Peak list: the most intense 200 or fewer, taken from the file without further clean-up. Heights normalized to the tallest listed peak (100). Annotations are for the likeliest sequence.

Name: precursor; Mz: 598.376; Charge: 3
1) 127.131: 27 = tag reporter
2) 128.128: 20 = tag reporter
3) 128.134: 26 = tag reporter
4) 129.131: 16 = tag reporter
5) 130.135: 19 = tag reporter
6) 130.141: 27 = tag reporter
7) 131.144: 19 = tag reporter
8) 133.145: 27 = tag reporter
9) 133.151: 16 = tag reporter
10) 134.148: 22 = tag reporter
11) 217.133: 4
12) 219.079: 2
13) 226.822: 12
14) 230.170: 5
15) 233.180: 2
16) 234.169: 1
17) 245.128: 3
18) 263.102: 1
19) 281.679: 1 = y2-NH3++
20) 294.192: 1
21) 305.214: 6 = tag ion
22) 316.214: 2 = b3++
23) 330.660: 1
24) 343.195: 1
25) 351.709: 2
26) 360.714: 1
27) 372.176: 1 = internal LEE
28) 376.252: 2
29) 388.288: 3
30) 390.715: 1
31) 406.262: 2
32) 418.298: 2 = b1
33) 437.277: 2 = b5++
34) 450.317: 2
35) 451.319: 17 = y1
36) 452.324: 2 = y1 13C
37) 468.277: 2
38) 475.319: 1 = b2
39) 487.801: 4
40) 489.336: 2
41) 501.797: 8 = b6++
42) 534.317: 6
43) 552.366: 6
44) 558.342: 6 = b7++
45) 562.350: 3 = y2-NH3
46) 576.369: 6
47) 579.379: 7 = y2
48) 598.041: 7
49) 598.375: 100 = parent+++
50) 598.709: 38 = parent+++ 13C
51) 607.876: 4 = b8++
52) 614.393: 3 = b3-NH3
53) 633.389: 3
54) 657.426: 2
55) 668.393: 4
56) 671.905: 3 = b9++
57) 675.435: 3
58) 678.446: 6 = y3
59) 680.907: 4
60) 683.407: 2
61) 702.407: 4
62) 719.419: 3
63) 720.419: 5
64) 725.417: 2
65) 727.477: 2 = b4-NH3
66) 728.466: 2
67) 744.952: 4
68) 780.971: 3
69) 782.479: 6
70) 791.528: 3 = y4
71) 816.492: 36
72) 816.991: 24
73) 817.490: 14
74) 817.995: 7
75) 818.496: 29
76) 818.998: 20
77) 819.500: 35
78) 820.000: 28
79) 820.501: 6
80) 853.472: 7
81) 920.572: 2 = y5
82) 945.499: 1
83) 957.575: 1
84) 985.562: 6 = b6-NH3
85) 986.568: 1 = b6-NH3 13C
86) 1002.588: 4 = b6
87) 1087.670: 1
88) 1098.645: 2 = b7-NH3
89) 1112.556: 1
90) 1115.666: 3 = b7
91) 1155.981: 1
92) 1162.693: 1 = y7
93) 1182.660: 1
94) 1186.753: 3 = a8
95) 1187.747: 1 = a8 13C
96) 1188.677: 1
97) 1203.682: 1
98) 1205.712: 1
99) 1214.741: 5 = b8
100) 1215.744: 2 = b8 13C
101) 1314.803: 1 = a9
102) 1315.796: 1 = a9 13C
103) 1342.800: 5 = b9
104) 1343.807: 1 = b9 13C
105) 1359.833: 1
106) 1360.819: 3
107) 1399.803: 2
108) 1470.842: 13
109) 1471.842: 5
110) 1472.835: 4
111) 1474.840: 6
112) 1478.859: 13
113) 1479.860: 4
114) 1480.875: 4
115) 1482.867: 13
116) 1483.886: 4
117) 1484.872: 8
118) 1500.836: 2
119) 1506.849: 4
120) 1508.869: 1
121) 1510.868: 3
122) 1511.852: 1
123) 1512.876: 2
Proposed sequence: (tmtpro)-LGRLEEIVQK(tmtpro)
Assignment confidence: confident, 99%
Monoisotopic mass: 1792.1068 Da
Bonds covered: 8 of 9
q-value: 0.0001
Taxon: Bdellovibrio bacteriovorus
Order taken from the database: L4-E5
Further peaks fit a co-eluting peptide: (tmtpro)-TQVSMFDMTK(tmtpro) (3+), giving b2 534.32, y2 552.37, b3 633.39, y3 683.41, b4 720.42, y5 945.50

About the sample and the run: The sample was sourced from Bdellovibrio bacteriovorus HD100. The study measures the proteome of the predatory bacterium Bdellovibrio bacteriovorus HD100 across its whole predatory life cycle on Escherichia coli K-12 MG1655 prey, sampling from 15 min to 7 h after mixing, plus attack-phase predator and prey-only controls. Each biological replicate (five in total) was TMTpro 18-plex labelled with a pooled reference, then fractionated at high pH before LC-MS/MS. The sample: strain: HD100 and K-12 MG1655; material: cell pellet; genotype: wild type; medium: Ca/HEPES buffer. Cleaved with trypsin. Measurements were performed with Orbitrap Fusion Lumos as the instrument.